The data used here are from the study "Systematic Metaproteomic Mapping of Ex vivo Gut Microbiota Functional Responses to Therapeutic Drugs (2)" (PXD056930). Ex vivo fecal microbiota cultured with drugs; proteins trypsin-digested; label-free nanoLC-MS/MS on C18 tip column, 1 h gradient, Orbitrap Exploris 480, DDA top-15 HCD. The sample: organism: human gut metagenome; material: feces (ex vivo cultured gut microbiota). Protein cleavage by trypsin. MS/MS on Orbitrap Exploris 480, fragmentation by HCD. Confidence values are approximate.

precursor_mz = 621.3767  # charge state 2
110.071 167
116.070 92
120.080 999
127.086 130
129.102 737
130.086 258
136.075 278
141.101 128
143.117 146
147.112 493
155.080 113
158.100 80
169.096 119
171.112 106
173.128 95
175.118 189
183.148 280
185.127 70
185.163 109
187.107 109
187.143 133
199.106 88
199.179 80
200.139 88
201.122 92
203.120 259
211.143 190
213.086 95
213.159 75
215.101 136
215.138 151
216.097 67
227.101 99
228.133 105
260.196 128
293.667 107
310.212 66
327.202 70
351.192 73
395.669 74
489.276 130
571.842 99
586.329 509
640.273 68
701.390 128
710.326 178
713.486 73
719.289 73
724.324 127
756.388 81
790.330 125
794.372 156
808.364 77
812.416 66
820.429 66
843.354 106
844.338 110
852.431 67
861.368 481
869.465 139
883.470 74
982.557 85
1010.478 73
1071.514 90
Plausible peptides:
- VDADKNLLLIK | firm
Modifications: none
Formula: C56H100N14O17
Calculated mass: 1240.7391 Da
Intensity explained: 24%
Bonds covered: 7 of 10
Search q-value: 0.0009
Neutral mass: 1240.739 Da
Residues whose order the peaks leave open: A3-K5, N6-L7
Explained peaks: 129.102 y1-H2O, 130.086 y1-NH3, 147.112 y1, 187.107 a2, 215.101 b2, 260.196 y2, 571.842 y10++, 713.486 y6, 756.388 b7, 852.431 b8-NH3, 869.465 b8, 982.557 b9